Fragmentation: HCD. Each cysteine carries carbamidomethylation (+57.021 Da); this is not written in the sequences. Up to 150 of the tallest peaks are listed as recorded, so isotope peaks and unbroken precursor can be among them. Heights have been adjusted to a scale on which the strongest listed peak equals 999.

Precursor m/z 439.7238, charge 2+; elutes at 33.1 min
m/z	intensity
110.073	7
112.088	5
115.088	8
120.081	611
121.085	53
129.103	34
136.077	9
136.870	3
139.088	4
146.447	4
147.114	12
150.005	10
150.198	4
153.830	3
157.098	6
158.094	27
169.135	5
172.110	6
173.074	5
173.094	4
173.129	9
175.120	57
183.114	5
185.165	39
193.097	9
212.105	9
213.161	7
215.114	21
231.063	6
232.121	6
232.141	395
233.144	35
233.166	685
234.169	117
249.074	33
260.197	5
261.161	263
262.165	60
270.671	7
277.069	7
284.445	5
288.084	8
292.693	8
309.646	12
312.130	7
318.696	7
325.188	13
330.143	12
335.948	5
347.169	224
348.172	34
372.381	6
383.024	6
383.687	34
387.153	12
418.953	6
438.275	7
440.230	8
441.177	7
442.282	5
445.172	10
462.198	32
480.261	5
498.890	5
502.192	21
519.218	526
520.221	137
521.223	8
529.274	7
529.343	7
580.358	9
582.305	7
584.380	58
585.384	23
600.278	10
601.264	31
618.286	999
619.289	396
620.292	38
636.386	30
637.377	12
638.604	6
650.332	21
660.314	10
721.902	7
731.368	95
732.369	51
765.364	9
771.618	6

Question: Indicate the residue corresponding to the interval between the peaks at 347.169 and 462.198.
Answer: The spacing comes out at 115.029. That corresponds to aspartate (D), residue mass 115.027.

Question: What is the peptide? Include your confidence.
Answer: FLVGDDGR 0.99

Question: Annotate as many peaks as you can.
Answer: 618.286 -> y6; 233.166 -> a2; 120.081 -> imm. F; 519.218 -> y5; 619.289 -> y6 13C; 232.141 -> y2; 261.161 -> b2; 347.169 -> y3; 520.221 -> y5 13C; 234.169 -> a2 13C; 731.368 -> y7; 262.165 -> b2 13C; 175.120 -> y1; 121.085 -> imm. F 13C; 732.369 -> y7 13C; 185.165 -> internal LV-CO; 620.292 -> y6 13C2; 233.144 -> y2 13C; 348.172 -> y3 13C; 129.103 -> internal VG-CO; 462.198 -> y4; 601.264 -> y6-NH3; 158.094 -> y1-NH3; 502.192 -> y5-NH3; 215.114 -> y2-NH3; 387.153 -> internal VGDD; 330.143 -> y3-NH3; 309.646 -> y6^2+; 600.278 -> y6-H2O; 445.172 -> y4-NH3; 521.223 -> y5 13C2; 288.084 -> internal GDD; 213.161 -> internal LV; 157.098 -> internal VG; 231.063 -> internal DD; 112.088 -> imm. R-NH3

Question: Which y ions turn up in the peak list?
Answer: y1, y2, y3, y4, y5, y6 and y7.

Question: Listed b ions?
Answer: b2.

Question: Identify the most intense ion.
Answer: You are looking at y6 at m/z 618.286, which corresponds to the last 6 residues (VGDDGR), charge 1+.